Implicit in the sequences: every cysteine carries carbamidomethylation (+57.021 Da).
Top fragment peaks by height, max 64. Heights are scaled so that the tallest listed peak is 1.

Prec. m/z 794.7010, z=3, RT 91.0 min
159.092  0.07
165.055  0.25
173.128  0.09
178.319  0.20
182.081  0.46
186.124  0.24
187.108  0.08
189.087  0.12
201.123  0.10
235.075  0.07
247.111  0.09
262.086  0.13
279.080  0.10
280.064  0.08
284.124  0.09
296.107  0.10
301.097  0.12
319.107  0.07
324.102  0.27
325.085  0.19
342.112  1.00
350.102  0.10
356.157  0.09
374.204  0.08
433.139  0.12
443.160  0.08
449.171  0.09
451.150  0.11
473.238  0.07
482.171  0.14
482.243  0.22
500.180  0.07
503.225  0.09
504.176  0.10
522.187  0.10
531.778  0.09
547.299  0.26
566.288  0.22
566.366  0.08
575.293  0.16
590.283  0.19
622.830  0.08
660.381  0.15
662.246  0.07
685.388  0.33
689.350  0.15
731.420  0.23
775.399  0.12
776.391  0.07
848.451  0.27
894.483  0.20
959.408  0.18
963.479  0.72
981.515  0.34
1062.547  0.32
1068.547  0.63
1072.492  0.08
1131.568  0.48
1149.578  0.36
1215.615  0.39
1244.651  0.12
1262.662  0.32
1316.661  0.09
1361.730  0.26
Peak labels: 173.128 int. SL-28, 182.081 y1, 186.124 int. GK, 187.108 int. VS, 189.087 b2, 201.123 int. SL, 235.075 int. M[Oxidation]S, 247.111 int. VM[Oxidation], 262.086 int. TC, 301.097 int. GTC-18, 319.107 int. GTC, 324.102 y2-18, 342.112 y2, 350.102 int. M[Oxidation]SD, 374.204 b4, 443.160 y3, 449.171 int. VM[Oxidation]SD, 451.150 int. M[Oxidation]SDT, 473.238 b9-18^2+, 482.171 y4-18, 482.243 b9^2+, 500.180 y4, 531.778 b10^2+, 566.288 b11-18^2+, 575.293 b11^2+, 590.283 int. PTLYN[Deamidated], 622.830 b12-18^2+, 685.388 b7, 689.350 int. PTLYN[Deamidated]V, 848.451 b8, 963.479 b9, 1062.547 b10, 1131.568 b11-18, 1149.578 b11, 1244.651 b12-18, 1262.662 b12, 1361.730 b13
Best match: STGKPTLYN[Deamidated]VSLVM[Oxidation]SDTAGTCY
How sure: almost certain, 99%
Molecular formula: C101H160N24O38S2; Calculated mass: 2381.0767 Da; Precursor error: +1.9 ppm; Share of listed intensity explained: 64%; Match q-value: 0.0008; Protein match: Immunoglobulin mu heavy chain (P0DOX6); Species: Homo sapiens; Measured neutral mass: 2381.081 Da

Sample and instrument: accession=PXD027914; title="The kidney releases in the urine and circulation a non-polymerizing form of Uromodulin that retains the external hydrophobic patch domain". The analysed material came from Homo sapiens. Sample details: method: Orbitrap Fusion Lumos, trypsin digest, EThcD. Proteins were digested with trypsin. Precursor fragmentation: HCD.